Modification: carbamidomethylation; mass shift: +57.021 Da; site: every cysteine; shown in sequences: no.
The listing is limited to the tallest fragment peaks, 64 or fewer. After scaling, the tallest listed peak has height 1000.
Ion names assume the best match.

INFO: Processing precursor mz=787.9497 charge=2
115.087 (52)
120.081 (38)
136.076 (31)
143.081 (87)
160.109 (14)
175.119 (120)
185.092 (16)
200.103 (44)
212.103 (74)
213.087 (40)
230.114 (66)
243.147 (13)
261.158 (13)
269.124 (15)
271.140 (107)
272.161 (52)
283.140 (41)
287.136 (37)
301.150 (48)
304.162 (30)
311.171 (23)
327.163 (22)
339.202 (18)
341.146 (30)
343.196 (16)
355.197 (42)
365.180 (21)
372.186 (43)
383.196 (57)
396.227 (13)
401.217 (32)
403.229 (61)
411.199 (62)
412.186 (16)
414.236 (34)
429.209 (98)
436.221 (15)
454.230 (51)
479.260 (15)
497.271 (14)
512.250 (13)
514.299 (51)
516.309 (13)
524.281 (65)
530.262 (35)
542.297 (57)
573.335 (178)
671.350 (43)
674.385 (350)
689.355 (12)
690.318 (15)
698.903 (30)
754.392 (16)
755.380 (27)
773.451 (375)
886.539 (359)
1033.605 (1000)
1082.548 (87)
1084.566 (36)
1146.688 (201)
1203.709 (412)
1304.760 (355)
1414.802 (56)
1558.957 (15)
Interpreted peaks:
* 175.119 = y1 +R
* 304.162 = y2 +E
* 403.229 = y3 +V
* 516.309 = y4 +L
* 573.335 = y5 +G
* 674.385 = y6 +T
* 773.451 = y7 +V
* 886.539 = y8 +L
* 1033.605 = y9 +F
* 1146.688 = y10 +I
* 1203.709 = y11 +G
* 1304.760 = y12 +T
* 143.081 = b2 +AA
* 271.140 = b3 +Q
* 372.186 = b4 +T
* 429.209 = b5 +G
* 542.297 = b6 +I
* 689.355 = b7 +F
* 287.136 = y2-NH3
* 1414.802 = y13-H2O
* 411.199 = b5-H2O
* 412.186 = b5-NH3
* 524.281 = b6-H2O
* 671.350 = b7-H2O
* 115.087 = a2
* 243.147 = a3
* 401.217 = a5
* 514.299 = a6
* 200.103 = internal AQ
* 212.103 = internal QT-H2O
* 230.114 = internal QT
* 261.158 = internal IF
* 272.161 = internal TGI
* 283.140 = internal AQT-H2O
* 301.150 = internal AQT
* 120.081 = imm. F
Ranking:
1. AAQTGIFLVTGLVER: almost certain, 99%
Modifications: none
Calculated mass: 1573.8828 Da
Error: +1.3 ppm
Observed mass: 1573.885 Da
Cleavage: one end was not made by the enzyme
Residues the ladder does not order: none

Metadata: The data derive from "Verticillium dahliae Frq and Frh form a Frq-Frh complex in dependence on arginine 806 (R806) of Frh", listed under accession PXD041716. The sample originates from Verticillium dahliae JR2. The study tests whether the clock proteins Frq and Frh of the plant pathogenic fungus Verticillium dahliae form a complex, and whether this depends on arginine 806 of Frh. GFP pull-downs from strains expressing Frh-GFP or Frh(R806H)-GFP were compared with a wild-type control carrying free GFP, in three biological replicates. Conditions of this sample: strain: JR2; material: mycelium; medium: simulated xylem medium; time: 2 days; extract: GFP pull-down eluate. Proteolysis: trypsin. What were the spectra measured on? Q Exactive HF. Multiply charged fragments may be listed at their singly charged m/z, since the data were charge-deconvoluted.